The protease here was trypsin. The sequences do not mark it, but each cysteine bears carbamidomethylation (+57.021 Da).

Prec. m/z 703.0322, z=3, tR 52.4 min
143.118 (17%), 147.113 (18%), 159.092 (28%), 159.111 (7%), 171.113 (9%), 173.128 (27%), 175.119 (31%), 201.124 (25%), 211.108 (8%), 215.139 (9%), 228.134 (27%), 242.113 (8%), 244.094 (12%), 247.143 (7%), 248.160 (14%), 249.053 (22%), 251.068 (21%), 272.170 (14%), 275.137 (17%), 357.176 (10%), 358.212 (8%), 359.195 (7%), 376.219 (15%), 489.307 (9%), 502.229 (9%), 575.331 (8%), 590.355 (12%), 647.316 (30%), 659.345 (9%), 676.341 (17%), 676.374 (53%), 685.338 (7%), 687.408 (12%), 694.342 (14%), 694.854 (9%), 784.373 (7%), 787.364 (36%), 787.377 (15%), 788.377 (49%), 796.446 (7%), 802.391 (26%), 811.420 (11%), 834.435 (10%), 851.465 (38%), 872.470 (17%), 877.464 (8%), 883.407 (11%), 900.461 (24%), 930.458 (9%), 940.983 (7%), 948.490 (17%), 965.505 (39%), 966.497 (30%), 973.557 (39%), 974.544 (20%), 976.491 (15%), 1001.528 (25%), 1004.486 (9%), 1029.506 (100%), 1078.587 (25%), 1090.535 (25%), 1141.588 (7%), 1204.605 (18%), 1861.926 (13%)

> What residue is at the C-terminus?
K, lysine.

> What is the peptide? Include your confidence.
#1 IQEKCQLEINFNTLQTK (confidence 99%)

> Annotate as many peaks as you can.
147.11 (y1); 248.16 (y2); 357.18 (int(EIN)); 358.21 (y3-H2O); 359.20 (y3-NH3); 376.22 (y3); 489.31 (y4); 590.36 (y5); 787.38 (b6); 834.44 (y7-NH3); 851.47 (y7); 872.47 (a7); 900.46 (b7); 948.49 (y8-NH3); 965.51 (y8); 1029.51 (b8); 1078.59 (y9)

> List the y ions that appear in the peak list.
y1, y2, y3, y4, y5, y7, y8 and y9.

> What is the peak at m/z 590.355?
The ion observed at m/z 590.355 is y5. It represents the last 5 residues (TLQTK), charge 1+.